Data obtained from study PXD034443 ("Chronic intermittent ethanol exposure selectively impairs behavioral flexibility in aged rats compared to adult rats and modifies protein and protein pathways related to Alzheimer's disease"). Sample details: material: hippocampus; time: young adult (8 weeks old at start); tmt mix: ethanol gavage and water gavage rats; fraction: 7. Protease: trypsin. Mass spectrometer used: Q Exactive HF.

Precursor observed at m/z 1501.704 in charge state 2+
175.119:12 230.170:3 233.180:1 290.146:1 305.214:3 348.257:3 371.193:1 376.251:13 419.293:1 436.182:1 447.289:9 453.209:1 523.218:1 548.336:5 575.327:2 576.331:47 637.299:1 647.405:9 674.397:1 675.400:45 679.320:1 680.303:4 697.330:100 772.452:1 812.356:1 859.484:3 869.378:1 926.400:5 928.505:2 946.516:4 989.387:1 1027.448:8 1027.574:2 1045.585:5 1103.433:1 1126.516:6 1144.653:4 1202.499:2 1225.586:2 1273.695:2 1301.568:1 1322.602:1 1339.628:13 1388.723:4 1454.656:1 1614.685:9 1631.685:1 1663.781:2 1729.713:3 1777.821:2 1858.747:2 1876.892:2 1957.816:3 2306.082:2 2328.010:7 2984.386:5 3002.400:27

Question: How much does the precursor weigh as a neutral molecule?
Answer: 3001.393 Da, where the mass equals 2 times (m/z − 1.00728).

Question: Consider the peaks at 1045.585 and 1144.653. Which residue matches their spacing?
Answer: The gap is 99.068, which matches valine (V), residue mass 99.068.

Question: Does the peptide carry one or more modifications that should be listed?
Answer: Yes: a TMTpro tag on the N-terminus and carbamidomethylation on C12.

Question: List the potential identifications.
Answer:
1) (+304.21)-AAEVPSSVVEDC(+57.02)DNVVTGGDPFYDR | very high

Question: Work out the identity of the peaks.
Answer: y1 (175.119) | y2 (290.146) | y3 (453.209) | y5 (697.330) | y6 (812.356) | y7 (869.378) | y8 (926.400) | y9 (1027.448) | y10 (1126.516) | y11 (1225.586) | y12 (1339.628) | y13 (1454.656) | y14 (1614.685) | y15 (1729.713) | y16 (1858.747) | y17 (1957.816) | y21 (2328.010) | b1 (376.251) | b2 (447.289) | b3 (576.331) | b4 (675.400) | b5 (772.452) | b6 (859.484) | b7 (946.516) | b8 (1045.585) | b9 (1144.653) | b10 (1273.695) | b11 (1388.723) | b13 (1663.781) | b14 (1777.821) | b15 (1876.892) | b20 (2306.082) | y3-NH3 (436.182) | y5-H2O (679.320) | y5-NH3 (680.303) | y12-NH3 (1322.602) | b7-H2O (928.505) | b8-H2O (1027.574) | a1 (348.257) | a2 (419.293) | a3 (548.336) | a4 (647.405) | precursor (3002.400) | internal VPSS (371.193) | internal DPFY (523.218) | intact tag (305.214)

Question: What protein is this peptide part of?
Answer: Kinesin-like protein KIF1A (Kif1a, F1M4A4), residues 828 to 852.

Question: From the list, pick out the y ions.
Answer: y1, y2, y3, y5, y6, y7, y8, y9, y10, y11, y12, y13, y14, y15, y16, y17 and y21.

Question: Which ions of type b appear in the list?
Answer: b1, b2, b3, b4, b5, b6, b7, b8, b9, b10, b11, b13, b14, b15 and b20.

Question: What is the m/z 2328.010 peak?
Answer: It is y21 at m/z 2328.010: the last 21 residues (PSSVVEDCDNVVTGGDPFYDR), charge 1+.